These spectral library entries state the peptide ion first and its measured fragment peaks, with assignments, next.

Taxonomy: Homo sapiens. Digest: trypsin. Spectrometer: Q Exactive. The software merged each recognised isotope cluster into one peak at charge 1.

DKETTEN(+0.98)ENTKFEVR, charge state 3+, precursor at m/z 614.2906
129.094 3
129.102 67
130.086 4
147.112 3
157.097 3
159.792 4
175.119 25 y1
183.113 20
184.108 3
199.071 2
201.123 36
203.103 4
209.092 14
211.107 15
213.086 4
216.100 3
226.082 12
226.118 25 b2-H2O
227.102 3 b2-NH3
229.118 12
231.096 4
244.091 5
244.128 12 b2
268.129 2
274.188 19 y2
286.140 3
314.134 3
326.521 2
340.150 3
369.698 3
373.172 5 b3
400.790 2
403.231 3 y3
418.205 3
447.244 4 y7++
502.763 3 y8-H2O++
530.308 7
550.298 27 y4
570.269 2
575.947 3 y14+++
605.298 4
607.607 3
608.618 5 precursor-NH3+++
633.801 5 y10++
658.363 3
678.394 12 y5
691.371 4
704.319 3 b6
725.846 3 y12-H2O++
734.844 19 y12++
755.416 100
779.445 3 y6
869.457 14
870.471 4
893.482 10 y7
997.559 21
998.501 14
1022.524 10 y8
1137.552 26 y9
1266.605 4 y10
1367.642 13 y11
1579.718 9 y13-H2O
1597.736 19 y13
1771.700 3
ID confidence: 99%

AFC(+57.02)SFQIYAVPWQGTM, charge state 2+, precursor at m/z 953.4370
133.043 12 immonium C(cam)
136.075 12 immonium Y
138.055 17
141.055 9
147.112 3
150.058 13 y1
155.070 40
155.081 4
159.092 9 immonium W
159.909 3
173.081 5
183.113 3
186.088 4
204.086 10
219.111 7 b2
229.119 3
234.145 4
235.107 3
243.133 4
251.106 14 y2
256.144 28
259.092 10
284.139 54
287.133 8 QGT internal
290.119 3 y3-H2O
292.103 3
301.166 9
307.141 3
315.146 10
363.166 9 SFQ internal
364.234 4
372.171 3
377.128 5 FC(+57.02)S-H2O internal
379.143 10 b3
395.137 3 FC(+57.02)S internal
400.164 5
401.151 9
412.198 58 PWQ internal
418.175 20 y4-H2O
436.186 19 y4
469.217 15 PWQG internal
476.251 3 SFQI internal
515.273 5
523.197 7 C(+57.02)SFQ internal
552.259 11
570.268 4 PWQGT internal
571.811 8
585.250 3 a5
595.239 4 b5-H2O
613.246 4 b5
636.278 4
701.306 15 y6-H2O
702.298 11 y6-NH3
719.317 100 y6
741.301 5 b6
818.383 13 y7
854.383 4 b7
960.525 4
1029.530 3
1047.539 3
1088.495 4 b9
1142.625 3
1160.620 5
1703.795 19
ID confidence: 99%